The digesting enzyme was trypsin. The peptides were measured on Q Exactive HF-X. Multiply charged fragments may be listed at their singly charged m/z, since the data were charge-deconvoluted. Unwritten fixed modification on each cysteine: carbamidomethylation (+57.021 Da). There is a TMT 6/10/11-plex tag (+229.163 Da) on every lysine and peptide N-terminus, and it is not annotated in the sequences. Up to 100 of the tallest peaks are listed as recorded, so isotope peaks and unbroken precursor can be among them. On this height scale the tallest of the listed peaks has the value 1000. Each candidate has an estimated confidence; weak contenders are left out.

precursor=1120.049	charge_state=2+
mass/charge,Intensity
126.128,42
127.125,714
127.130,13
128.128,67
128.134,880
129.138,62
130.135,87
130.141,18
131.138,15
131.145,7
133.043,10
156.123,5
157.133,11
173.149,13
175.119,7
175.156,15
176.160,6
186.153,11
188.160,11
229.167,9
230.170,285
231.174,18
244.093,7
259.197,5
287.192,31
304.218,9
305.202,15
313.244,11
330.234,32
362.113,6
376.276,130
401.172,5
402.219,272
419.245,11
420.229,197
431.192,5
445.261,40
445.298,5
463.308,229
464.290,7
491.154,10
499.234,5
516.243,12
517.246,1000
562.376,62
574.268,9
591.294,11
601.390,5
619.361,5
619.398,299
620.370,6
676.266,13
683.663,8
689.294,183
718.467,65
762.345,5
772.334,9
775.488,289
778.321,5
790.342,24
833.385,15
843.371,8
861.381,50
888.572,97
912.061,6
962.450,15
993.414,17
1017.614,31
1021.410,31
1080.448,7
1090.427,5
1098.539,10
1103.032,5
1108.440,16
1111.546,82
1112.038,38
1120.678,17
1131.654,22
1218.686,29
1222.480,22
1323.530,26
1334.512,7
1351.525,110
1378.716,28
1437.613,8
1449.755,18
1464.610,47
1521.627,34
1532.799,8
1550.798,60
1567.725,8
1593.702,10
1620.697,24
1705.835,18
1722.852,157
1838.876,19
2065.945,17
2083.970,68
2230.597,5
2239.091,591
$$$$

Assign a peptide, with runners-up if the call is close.
#1 GDN(+0.98)GDTACSNEIGVGVSK	99%

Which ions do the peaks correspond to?
126.128 reporter ion; 127.125 reporter ion; 127.130 reporter ion; 128.128 reporter ion; 128.134 reporter ion; 129.138 reporter ion; 130.135 reporter ion; 130.141 reporter ion; 131.138 reporter ion; 131.145 reporter ion; 133.043 imm. C(cam); 230.170 tag ion; 231.174 tag ion 13C; 244.093 internal NE; 259.197 a1; 287.192 b1; 362.113 internal CSN; 376.276 y1; 402.219 b2; 445.298 y2-H2O; 463.308 y2; 491.154 internal CSNE; 499.234 b3-H2O; 517.246 b3; 562.376 y3; 574.268 b4; 601.390 y4-H2O; 619.398 y4; 689.294 b5; 718.467 y5; 762.345 a6; 772.334 b6-H2O; 775.488 y6; 790.342 b6; 833.385 a7; 843.371 b7-H2O; 861.381 b7; 888.572 y7; 993.414 a8; 1017.614 y8; 1021.410 b8; 1080.448 a9; 1090.427 b9-H2O; 1108.440 b9; 1111.546 precursor-NH3(2+); 1112.038 precursor-NH3(2+) 13C; 1131.654 y9; 1218.686 y10; 1222.480 b10; 1323.530 a11; 1334.512 b11-NH3; 1351.525 b11; 1378.716 y11; 1449.755 y12; 1464.610 b12; 1521.627 b13; 1532.799 y13-H2O; 1550.798 y13; 1620.697 b14; 1705.835 y15-NH3; 1722.852 y15; 2239.091 precursor